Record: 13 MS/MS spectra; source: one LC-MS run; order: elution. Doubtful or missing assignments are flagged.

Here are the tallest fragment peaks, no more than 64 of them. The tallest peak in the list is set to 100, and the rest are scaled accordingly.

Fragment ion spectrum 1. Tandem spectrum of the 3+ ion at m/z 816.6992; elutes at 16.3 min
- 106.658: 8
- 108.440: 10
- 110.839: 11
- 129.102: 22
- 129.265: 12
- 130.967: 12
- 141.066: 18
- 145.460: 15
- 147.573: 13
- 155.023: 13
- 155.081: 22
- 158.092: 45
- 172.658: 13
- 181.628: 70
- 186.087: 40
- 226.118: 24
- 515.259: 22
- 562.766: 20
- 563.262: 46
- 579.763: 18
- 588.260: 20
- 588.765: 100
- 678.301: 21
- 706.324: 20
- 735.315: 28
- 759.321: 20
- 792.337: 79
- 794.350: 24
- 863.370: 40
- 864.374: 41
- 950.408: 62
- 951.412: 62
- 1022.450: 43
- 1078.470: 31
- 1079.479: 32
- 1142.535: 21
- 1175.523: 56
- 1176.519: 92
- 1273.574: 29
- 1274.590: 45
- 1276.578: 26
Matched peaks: 129.102 -> y1-H2O, 155.081 -> int. PG, 158.092 -> a2, 186.087 -> b2, 226.118 -> int. PGA, 515.259 -> b6, 563.262 -> y5, 588.260 -> y13++, 678.301 -> y6, 735.315 -> y7, 792.337 -> y8, 794.350 -> y18-H2O++, 863.370 -> y9, 864.374 -> y9 isotope, 950.408 -> y10, 951.412 -> y10 isotope, 1022.450 -> y23-H2O++, 1078.470 -> y12, 1079.479 -> y12 isotope, 1175.523 -> y13, 1273.574 -> b15
Candidates, best first:
#1 NAGGSKPSSGSAGTNPGASAGGN(deam)GETEK (confidence 90%)

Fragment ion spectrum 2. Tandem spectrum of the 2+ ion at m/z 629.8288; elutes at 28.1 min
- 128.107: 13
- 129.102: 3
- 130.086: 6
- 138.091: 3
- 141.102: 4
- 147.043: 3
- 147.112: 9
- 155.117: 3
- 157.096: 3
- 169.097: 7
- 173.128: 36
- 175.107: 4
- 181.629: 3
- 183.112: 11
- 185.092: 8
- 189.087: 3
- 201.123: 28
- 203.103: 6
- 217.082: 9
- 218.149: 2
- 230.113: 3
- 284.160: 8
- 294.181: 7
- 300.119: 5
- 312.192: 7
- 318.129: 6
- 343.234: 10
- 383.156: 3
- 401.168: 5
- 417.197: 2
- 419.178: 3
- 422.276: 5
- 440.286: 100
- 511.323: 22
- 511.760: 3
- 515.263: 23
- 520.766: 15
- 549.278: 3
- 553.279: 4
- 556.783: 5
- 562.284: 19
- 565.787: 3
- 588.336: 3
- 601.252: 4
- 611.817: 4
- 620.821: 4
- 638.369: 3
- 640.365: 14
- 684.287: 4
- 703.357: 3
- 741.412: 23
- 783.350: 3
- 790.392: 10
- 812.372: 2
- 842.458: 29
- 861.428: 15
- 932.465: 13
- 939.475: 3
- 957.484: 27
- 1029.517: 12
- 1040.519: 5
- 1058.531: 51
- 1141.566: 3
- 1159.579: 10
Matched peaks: 129.102 -> y1-H2O, 130.086 -> y1-NH3, 141.102 -> int. AP-CO, 147.112 -> y1, 169.097 -> int. AP, 173.128 -> a2, 175.107 -> int. TT-CO, 183.112 -> b2-H2O, 185.092 -> int. TT-H2O, 189.087 -> int. TD-CO, 201.123 -> b2, 203.103 -> int. TT, 217.082 -> int. TD, 284.160 -> b3-H2O, 294.181 -> int. PPV, 300.119 -> int. TTD-H2O, 318.129 -> int. TTD, 343.234 -> y3, 417.197 -> b4, 419.178 -> int. TTDT, 422.276 -> y4-H2O, 440.286 -> y4, 511.323 -> y5, 520.766 -> y10-H2O++, 620.821 -> precursor-H2O++, 640.365 -> y6, 741.412 -> y7, 842.458 -> y8, 939.475 -> y9-H2O, 957.484 -> y9, 1040.519 -> y10-H2O, 1058.531 -> y10, 1141.566 -> y11-H2O, 1159.579 -> y11
Candidates, best first:
#1 VTTDTTEAPPVK (confidence 99%)

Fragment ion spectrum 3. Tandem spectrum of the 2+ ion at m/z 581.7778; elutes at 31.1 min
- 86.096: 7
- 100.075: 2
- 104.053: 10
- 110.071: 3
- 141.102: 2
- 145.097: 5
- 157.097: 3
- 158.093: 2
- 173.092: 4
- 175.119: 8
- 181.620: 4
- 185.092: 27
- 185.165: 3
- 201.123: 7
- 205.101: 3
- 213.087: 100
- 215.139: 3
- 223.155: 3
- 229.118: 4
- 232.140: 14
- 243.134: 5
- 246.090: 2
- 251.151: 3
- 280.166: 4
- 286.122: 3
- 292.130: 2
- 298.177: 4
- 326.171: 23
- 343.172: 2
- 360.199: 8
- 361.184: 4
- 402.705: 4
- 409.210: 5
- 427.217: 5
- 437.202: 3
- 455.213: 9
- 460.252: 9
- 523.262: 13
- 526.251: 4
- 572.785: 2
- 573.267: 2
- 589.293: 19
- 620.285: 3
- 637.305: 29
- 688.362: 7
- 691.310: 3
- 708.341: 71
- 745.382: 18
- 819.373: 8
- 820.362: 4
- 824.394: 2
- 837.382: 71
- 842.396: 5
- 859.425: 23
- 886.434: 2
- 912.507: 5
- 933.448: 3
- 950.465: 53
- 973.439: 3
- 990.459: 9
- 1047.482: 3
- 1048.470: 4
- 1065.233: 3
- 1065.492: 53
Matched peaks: 104.053 -> imm M, 145.097 -> a2, 158.093 -> y1-NH3, 173.092 -> b2, 175.119 -> y1, 232.140 -> y2, 286.122 -> b3-H2O, 343.172 -> y3-H2O, 361.184 -> y3, 460.252 -> y4, 573.267 -> precursor-NH3++, 589.293 -> y5, 688.362 -> y6, 745.382 -> y7, 842.396 -> y8-NH3, 859.425 -> y8, 973.439 -> y9-NH3, 990.459 -> y9
Candidates, best first:
#1 ATMNGVEVEGR (confidence 99%)

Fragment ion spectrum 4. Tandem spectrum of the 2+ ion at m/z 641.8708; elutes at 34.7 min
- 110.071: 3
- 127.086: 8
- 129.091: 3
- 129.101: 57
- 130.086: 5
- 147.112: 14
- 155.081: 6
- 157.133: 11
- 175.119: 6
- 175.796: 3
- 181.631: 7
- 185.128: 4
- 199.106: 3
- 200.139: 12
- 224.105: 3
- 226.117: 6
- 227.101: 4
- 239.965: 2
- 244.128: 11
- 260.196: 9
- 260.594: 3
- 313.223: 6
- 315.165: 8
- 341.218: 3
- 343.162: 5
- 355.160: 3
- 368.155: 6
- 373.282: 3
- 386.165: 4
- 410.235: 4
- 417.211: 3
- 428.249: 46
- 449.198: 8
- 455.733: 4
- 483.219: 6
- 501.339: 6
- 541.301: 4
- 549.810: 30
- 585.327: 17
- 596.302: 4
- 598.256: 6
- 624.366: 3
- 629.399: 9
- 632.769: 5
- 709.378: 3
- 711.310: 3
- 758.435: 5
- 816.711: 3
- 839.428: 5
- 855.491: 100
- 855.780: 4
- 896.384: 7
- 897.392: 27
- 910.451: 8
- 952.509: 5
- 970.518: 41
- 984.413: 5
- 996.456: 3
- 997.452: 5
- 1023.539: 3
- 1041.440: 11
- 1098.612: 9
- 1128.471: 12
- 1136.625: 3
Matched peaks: 129.101 -> y1-H2O, 130.086 -> y1-NH3, 147.112 -> y1, 157.133 -> a2, 185.128 -> b2, 199.106 -> int. PE-CO, 200.139 -> int. AK, 227.101 -> int. PE, 244.128 -> int. KD, 260.196 -> y2, 313.223 -> b3, 315.165 -> int. AKD, 355.160 -> int. PEQ, 373.282 -> y3, 386.165 -> int. EQGA, 410.235 -> b4-H2O, 428.249 -> b4, 455.733 -> b9++, 483.219 -> int. PEQGA, 501.339 -> y5, 541.301 -> y10-NH3++, 549.810 -> y10++, 585.327 -> y11++, 596.302 -> int. PEQGAL, 629.399 -> y6, 758.435 -> y7, 839.428 -> b8, 855.491 -> y8, 910.451 -> b9, 952.509 -> y9-H2O, 970.518 -> y9, 1023.539 -> b10, 1098.612 -> y10, 1136.625 -> b11
Candidates, best first:
#1 LAKDPEQGALLK (confidence 99%)

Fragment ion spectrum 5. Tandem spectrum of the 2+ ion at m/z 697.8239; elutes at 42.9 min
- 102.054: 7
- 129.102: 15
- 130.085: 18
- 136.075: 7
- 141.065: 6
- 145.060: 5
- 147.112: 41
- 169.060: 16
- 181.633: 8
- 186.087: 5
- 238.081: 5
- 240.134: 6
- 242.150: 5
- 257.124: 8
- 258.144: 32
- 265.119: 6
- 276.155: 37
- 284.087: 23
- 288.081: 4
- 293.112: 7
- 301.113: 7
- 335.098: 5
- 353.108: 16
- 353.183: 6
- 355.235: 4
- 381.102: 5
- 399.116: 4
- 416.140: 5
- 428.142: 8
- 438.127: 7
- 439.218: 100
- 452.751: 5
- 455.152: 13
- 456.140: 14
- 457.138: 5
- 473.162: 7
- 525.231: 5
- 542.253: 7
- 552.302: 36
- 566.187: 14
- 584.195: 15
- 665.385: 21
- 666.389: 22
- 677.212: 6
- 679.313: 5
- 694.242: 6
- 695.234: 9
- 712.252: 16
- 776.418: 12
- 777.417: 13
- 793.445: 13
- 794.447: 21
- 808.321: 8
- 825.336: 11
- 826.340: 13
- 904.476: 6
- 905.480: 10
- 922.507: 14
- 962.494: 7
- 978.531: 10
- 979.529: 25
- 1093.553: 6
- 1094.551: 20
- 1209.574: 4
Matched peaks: 102.054 -> a1, 129.102 -> y1-H2O, 130.085 -> y1-NH3, 136.075 -> imm Y, 147.112 -> y1, 169.060 -> b2-H2O, 186.087 -> int. GQ, 242.150 -> int. QL, 257.124 -> int. QQ, 258.144 -> y2-H2O, 265.119 -> int. YE-CO, 276.155 -> y2, 284.087 -> b3-H2O, 288.081 -> int. GDN(deam), 293.112 -> int. YE, 301.113 -> int. N(deam)GQ, 355.235 -> int. QLI, 399.116 -> b4-H2O, 416.140 -> int. DN(deam)GQ, 439.218 -> y3, 456.140 -> b5-H2O, 552.302 -> y4, 584.195 -> b6-H2O, 665.385 -> y5, 712.252 -> b7-H2O, 776.418 -> y6-NH3, 793.445 -> y6, 825.336 -> b8-H2O, 904.476 -> y7-NH3, 978.531 -> y8, 1093.553 -> y9
Candidates, best first:
#1 EGDN(deam)GQQLIYEK (confidence 90%)
#2 EGDNGQ(deam)QLIYEK (confidence 5%)

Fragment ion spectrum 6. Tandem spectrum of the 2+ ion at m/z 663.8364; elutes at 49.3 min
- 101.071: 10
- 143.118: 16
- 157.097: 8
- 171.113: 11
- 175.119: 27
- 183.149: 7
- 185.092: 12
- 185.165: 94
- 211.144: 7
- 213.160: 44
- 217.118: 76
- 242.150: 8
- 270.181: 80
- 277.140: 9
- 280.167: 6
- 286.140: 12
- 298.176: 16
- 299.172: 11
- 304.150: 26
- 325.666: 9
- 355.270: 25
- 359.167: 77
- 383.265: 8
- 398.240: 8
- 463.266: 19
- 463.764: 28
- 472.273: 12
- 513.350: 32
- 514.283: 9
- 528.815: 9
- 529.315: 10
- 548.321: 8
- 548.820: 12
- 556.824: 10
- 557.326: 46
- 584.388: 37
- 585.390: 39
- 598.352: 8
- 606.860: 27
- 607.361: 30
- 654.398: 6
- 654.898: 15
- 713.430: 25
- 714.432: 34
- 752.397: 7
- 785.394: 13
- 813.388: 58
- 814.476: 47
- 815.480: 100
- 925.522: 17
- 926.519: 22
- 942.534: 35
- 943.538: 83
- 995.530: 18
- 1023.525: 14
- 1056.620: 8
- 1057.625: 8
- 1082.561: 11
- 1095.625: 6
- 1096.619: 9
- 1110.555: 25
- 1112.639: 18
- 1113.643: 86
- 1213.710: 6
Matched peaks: 217.118 -> y2, 286.140 -> y3-H2O, 304.150 -> y3, 325.666 -> b6++, 359.167 -> b3, 514.283 -> y5, 785.394 -> a7, 813.388 -> b7, 995.530 -> a9, 1023.525 -> b9, 1082.561 -> a10, 1110.555 -> b10
Candidates, best first:
#1 RSDPPPYPISPT (confidence 70%)
#2 none of these (confidence 30%)

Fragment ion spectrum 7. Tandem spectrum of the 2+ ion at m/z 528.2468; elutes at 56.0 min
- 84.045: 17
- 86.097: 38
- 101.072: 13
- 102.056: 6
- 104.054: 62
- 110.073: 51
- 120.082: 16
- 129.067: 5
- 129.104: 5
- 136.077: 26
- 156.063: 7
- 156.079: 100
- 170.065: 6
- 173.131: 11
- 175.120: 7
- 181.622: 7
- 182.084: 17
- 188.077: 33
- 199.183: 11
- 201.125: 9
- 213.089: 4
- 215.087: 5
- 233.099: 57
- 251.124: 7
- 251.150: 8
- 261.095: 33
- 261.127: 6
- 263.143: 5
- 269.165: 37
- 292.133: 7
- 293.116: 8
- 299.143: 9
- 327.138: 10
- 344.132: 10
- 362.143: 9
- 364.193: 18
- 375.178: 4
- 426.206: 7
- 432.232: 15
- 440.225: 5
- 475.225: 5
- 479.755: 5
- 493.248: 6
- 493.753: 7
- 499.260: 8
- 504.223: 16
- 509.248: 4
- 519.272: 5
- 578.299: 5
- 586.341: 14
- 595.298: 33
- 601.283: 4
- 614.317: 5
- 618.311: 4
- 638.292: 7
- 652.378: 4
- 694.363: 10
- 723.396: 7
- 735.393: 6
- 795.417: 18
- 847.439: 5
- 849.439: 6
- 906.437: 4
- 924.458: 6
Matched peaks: 84.045 -> imm E-H2O, 86.097 -> imm L/I, 102.056 -> imm E, 104.054 -> imm M, 110.073 -> imm H, 136.077 -> imm Y, 156.079 -> y1, 173.131 -> int. TV-CO, 201.125 -> int. TV, 233.099 -> a2, 261.095 -> b2, 263.143 -> int. VY, 269.165 -> y2, 299.143 -> int. YY-CO, 327.138 -> int. YY, 344.132 -> b3-H2O, 362.143 -> b3, 364.193 -> int. TVY, 426.206 -> int. VYY, 432.232 -> y3, 440.225 -> int. YYI, 595.298 -> y4, 694.363 -> y5, 795.417 -> y6, 906.437 -> y7-H2O, 924.458 -> y7
Candidates, best first:
#1 METVYYIH (confidence 99%)

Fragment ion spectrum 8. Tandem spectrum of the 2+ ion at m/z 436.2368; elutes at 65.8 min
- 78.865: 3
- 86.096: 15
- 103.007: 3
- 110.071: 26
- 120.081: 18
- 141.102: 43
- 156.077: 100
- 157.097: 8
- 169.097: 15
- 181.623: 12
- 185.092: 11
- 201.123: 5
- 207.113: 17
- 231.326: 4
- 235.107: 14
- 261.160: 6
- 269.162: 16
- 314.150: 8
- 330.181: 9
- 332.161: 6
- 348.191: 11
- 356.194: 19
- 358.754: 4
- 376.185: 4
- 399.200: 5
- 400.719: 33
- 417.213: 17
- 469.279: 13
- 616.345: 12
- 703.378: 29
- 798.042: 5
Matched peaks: 86.096 -> imm L/I, 110.071 -> imm H, 120.081 -> imm F, 141.102 -> a2, 156.077 -> y1, 157.097 -> int. PS-CO, 169.097 -> b2, 185.092 -> int. PS, 201.123 -> int. LS, 207.113 -> int. SF-CO, 235.107 -> int. SF, 261.160 -> int. FL, 269.162 -> y2, 314.150 -> int. PSF-H2O, 330.181 -> int. SFL-H2O, 332.161 -> int. PSF, 348.191 -> int. SFL, 356.194 -> y3, 400.719 -> y7++, 469.279 -> y4, 616.345 -> y5, 703.378 -> y6
Candidates, best first:
#1 APSFLSIH (confidence 99%)

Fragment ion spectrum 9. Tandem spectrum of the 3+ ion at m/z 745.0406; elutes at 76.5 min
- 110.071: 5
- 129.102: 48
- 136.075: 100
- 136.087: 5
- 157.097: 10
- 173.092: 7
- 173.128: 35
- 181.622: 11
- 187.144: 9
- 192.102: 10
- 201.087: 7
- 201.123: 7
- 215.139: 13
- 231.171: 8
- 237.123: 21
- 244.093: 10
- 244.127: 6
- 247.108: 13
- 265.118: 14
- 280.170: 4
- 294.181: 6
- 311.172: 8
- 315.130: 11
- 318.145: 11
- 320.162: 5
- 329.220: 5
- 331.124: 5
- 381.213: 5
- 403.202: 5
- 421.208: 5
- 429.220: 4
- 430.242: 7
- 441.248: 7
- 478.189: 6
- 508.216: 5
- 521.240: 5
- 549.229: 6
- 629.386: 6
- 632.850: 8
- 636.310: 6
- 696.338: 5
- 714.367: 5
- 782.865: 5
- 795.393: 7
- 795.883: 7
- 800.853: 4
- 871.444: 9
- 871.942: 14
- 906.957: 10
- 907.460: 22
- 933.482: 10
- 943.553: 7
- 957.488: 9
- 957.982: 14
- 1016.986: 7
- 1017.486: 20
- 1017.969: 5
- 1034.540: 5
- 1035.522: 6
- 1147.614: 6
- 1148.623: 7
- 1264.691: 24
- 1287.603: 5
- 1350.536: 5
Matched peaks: 110.071 -> imm H, 129.102 -> a2, 136.075 -> imm Y, 157.097 -> b2, 231.171 -> y2, 244.127 -> int. TAA, 315.130 -> int. AEN, 320.162 -> b3, 403.202 -> b4-H2O, 421.208 -> b4, 508.216 -> int. PSHAD, 629.386 -> y6, 632.850 -> y12++, 636.310 -> int. PSHADK, 714.367 -> y13++, 871.444 -> y16++, 871.942 -> y16++ isotope, 906.957 -> y17++, 943.553 -> y9, 957.488 -> y18++, 957.982 -> y18++ isotope, 1264.691 -> y12
Candidates, best first:
#1 GVYTAAENYPSHADKPSITLV (confidence 90%)

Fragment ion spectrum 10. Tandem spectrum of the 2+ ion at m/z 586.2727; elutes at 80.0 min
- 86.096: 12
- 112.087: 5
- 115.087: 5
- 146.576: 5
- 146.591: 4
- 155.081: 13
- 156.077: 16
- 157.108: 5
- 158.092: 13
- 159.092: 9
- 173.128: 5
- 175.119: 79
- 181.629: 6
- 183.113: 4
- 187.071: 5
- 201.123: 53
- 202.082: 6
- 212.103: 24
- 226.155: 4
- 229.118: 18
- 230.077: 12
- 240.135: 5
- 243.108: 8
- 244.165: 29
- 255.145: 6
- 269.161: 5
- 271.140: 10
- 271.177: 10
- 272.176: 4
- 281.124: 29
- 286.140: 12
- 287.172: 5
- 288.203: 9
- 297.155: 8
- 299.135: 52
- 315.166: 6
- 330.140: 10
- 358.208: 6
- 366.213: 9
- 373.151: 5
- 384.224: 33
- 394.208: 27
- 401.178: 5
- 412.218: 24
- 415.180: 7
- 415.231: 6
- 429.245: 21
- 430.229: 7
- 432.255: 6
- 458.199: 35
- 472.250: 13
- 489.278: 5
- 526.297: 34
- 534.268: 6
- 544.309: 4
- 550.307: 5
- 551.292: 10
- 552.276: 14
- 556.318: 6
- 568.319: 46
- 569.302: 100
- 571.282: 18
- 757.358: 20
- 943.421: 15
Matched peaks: 86.096 -> imm L/I, 156.077 -> y1, 159.092 -> imm W, 201.123 -> a2, 229.118 -> b2, 243.108 -> y2, 286.140 -> b3, 330.140 -> y3, 373.151 -> int. GEW, 401.178 -> y4, 415.180 -> b4, 458.199 -> y5, 571.282 -> y6, 757.358 -> y7, 943.421 -> y9
Candidates, best first:
#1 DLGEWIGASSH (confidence 99%)

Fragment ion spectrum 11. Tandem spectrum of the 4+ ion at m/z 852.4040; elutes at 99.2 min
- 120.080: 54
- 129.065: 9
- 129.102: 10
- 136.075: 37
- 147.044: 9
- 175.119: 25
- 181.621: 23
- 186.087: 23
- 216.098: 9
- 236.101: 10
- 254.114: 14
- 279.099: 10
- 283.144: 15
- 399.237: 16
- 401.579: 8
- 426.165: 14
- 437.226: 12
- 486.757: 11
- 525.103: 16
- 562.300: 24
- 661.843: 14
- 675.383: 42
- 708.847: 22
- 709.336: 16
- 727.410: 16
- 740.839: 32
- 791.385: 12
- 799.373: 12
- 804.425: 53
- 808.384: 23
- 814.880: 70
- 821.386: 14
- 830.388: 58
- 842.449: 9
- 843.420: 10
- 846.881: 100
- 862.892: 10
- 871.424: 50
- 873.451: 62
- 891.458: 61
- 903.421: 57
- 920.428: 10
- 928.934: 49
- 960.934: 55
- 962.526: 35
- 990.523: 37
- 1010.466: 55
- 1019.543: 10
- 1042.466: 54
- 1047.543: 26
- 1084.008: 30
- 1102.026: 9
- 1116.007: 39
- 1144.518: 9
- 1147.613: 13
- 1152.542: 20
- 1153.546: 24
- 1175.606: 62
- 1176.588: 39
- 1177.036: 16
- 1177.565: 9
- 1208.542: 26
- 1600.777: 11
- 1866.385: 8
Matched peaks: 120.080 -> imm F, 136.075 -> imm Y, 175.119 -> y1, 186.087 -> int. GQ, 279.099 -> int. YD, 399.237 -> b3, 426.165 -> int. FYD, 437.226 -> b7-H2O++, 486.757 -> b8-H2O++, 562.300 -> b4, 661.843 -> b11++, 675.383 -> b5, 727.410 -> y6-CH4SO, 740.839 -> y12++, 804.425 -> b6, 814.880 -> y14-CH4SO++, 846.881 -> y14++, 871.424 -> y15-CH4SO++, 873.451 -> b7-H2O, 891.458 -> b7, 903.421 -> y15++, 928.934 -> y16-CH4SO++, 960.934 -> y16++, 962.526 -> a8, 990.523 -> b8, 1010.466 -> y17-CH4SO++, 1042.466 -> y17++, 1047.543 -> b9, 1084.008 -> y18-CH4SO++, 1116.007 -> y18++, 1147.613 -> a10, 1175.606 -> b10, 1208.542 -> y20++, 1600.777 -> b13
Candidates, best first:
#1 RLEYLESVGQFYDLPDSERSDDEINM(ox)LR picked at isotope +1 (confidence 99%)

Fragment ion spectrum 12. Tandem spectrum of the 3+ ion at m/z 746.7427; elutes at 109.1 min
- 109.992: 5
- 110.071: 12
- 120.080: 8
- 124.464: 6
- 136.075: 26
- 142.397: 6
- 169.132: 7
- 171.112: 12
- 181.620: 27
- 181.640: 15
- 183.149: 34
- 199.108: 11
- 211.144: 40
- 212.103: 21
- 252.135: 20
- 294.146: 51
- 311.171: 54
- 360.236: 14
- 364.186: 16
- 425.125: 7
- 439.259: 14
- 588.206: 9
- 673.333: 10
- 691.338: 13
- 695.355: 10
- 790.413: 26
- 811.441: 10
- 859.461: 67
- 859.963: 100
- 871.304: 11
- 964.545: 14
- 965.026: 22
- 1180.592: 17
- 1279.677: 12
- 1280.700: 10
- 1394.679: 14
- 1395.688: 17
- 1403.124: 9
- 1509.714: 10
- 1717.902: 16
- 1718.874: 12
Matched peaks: 136.075 -> imm Y, 183.149 -> int. PI-CO, 211.144 -> int. PI, 212.103 -> b2, 294.146 -> b3-NH3, 311.171 -> b3, 360.236 -> y3, 439.259 -> int. PLID, 673.333 -> y6-H2O, 691.338 -> y6, 790.413 -> y7, 859.461 -> y15++, 859.963 -> y15++ isotope, 964.545 -> y17++, 1180.592 -> y10, 1279.677 -> y11, 1394.679 -> y12, 1395.688 -> y12 isotope, 1717.902 -> y15
Candidates, best first:
#1 NPVPIPLIDVNYLVESDGRK (confidence 90%)

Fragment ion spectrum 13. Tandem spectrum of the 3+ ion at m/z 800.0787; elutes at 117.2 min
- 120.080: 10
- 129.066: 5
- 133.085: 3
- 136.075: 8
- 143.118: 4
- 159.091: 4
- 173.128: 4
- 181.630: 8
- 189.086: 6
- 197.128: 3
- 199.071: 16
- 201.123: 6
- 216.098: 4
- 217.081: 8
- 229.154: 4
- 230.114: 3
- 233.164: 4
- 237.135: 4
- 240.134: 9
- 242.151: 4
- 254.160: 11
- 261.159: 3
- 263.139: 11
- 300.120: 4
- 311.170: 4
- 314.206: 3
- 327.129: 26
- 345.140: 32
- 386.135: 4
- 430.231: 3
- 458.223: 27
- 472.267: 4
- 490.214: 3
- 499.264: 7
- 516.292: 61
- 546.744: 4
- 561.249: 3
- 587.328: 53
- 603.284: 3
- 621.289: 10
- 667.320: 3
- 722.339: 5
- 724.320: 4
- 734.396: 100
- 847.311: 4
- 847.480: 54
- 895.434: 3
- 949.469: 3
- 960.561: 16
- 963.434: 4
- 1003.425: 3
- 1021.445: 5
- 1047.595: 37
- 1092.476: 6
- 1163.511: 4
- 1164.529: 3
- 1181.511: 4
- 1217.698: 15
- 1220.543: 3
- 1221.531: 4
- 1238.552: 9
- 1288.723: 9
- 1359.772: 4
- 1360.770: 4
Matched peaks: 120.080 -> imm F, 129.066 -> int. AG, 136.075 -> imm Y, 173.128 -> int. IS-CO, 189.086 -> a2, 199.071 -> b2-H2O, 201.123 -> int. IS, 217.081 -> b2, 230.114 -> int. TQ, 233.164 -> int. LF-CO, 242.151 -> int. QL, 254.160 -> int. PR, 261.159 -> int. LF, 263.139 -> y2, 314.206 -> int. ISL, 327.129 -> b3-H2O, 345.140 -> b3, 430.231 -> a4, 458.223 -> b4, 472.267 -> y8-NH3++, 499.264 -> y4-NH3, 516.292 -> y4, 587.328 -> y5, 603.284 -> b5-H2O, 621.289 -> b5, 722.339 -> b6, 734.396 -> y6, 847.480 -> y7, 960.561 -> y8, 1021.445 -> b9-H2O, 1047.595 -> y9, 1092.476 -> b10-H2O, 1163.511 -> b11-H2O, 1217.698 -> y11, 1220.543 -> b12-H2O, 1221.531 -> b12-NH3, 1238.552 -> b12, 1288.723 -> y12, 1359.772 -> y13, 1360.770 -> y13 isotope
Candidates, best first:
#1 DTQLYTDTTAAGISLLFAPRPF (confidence 99%)

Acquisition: Taxonomy: Arabidopsis thaliana. The study asks how light and the E3 ligase COP1 control intron retention and nuclear detainment of intron-retained transcripts through the spliceosome during Arabidopsis seedling photomorphogenesis. For this proteomics part, tagged dominant cop1-6 suppressor proteins (DCS1–DCS6) were immunoprecipitated from overexpression lines, and co-purified proteins were identified to define the DCS interactomes and their links to the spliceosome. Immunoprecipitation of tagged DCS proteins, on-bead Lys-C/trypsin digestion, StageTip cleanup; Easy-nLC 1200 with a 35 cm C18 column, 75 min gradient; Orbitrap Eclipse DDA with HCD fragmentation and ion-trap MS2. Sample details: genotype: DCS3 overexpression (HA tag); treatment: immunoprecipitation bait DCS3 (HA tag). The digest was prepared with trypsin. Precursors were fragmented using HCD.